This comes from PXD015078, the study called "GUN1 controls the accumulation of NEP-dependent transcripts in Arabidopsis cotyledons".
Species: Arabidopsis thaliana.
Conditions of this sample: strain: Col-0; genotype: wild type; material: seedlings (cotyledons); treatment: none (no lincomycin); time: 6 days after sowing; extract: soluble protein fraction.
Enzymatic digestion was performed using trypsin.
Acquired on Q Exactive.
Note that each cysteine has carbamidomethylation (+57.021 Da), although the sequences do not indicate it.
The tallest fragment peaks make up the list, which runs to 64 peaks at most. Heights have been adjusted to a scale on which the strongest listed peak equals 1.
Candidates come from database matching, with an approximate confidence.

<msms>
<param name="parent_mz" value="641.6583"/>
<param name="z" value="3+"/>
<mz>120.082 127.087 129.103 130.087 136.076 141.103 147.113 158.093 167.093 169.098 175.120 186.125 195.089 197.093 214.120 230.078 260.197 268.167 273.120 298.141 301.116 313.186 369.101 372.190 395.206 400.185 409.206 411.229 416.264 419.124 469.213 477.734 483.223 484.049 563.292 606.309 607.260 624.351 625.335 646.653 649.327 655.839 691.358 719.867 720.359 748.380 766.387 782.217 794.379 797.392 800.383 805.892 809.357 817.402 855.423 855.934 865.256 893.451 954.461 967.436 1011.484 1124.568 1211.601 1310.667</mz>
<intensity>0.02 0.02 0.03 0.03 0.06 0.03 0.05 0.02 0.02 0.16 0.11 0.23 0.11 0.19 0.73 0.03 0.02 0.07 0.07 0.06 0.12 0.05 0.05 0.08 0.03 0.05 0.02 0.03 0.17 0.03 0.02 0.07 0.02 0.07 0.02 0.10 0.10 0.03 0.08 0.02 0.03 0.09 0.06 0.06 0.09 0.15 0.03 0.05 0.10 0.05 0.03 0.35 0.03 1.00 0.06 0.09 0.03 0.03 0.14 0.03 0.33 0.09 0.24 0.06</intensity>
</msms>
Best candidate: VNVN(deam)GGAVSLGHPLGCSGAR (almost certain)
Theoretical neutral mass: 1921.9428 Da | Mass error: +5.3 ppm | Explained intensity: 73% | Backbone bonds with an ion: 13 of 19 | Neutral mass: 1921.953 Da
Peak labels:
y1-NH3 158.093
internal-GH-CO 167.093
y1 175.120
a2 186.125
internal-GH 195.089
b2-NH3 197.093
b2 214.120
internal-N(deam)GG 230.078
internal-PLG 268.167
internal-N(deam)GGA 301.116
b3 313.186
internal-SLGH 395.206
y8²⁺ 409.206
y9²⁺ 477.734
y12²⁺ 606.309
y6 607.260
y13²⁺ 655.839
y14²⁺ 691.358
y15²⁺ 719.867
y16²⁺ 748.380
y8-NH3 800.383
y17²⁺ 805.892
y8 817.402
y18²⁺ 855.423
y9 954.461
y10 1011.484
y11 1124.568
y12 1211.601
y13 1310.667